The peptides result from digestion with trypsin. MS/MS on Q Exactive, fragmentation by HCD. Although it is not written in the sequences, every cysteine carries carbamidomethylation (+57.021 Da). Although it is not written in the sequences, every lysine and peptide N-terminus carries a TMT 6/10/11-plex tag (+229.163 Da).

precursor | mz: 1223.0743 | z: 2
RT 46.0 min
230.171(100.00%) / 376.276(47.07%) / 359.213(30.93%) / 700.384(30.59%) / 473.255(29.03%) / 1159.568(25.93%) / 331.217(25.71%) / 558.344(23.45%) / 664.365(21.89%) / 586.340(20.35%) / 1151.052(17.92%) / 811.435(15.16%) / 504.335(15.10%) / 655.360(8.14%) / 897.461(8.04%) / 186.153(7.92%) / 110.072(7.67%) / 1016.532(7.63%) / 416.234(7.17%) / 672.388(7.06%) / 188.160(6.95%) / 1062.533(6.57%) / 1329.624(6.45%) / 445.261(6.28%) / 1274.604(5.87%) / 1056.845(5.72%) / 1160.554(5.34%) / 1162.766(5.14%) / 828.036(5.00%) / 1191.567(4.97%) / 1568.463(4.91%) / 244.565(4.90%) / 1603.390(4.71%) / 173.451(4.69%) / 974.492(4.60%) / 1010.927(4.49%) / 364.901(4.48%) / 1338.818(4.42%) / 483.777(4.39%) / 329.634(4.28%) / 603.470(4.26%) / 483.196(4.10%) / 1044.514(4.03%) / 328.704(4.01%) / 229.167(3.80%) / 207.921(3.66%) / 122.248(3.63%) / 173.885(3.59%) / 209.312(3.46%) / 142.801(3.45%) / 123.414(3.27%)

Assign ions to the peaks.
230.17,intact tag
376.28,y1
359.21,b1
700.38,b5
473.26,b3
331.22,a1
558.34,a4
664.37,y3
586.34,b4
811.44,y4
504.34,y2
897.46,b7-CH4SO
416.23,b2
672.39,a5
445.26,a3
1191.57,b9-CH4SO
974.49,y5

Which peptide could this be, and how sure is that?
EGGLNM[+15.9949]NFM[+15.9949]ESYFCQK
Estimated confidence: very strong, 99%
Alternatives: none found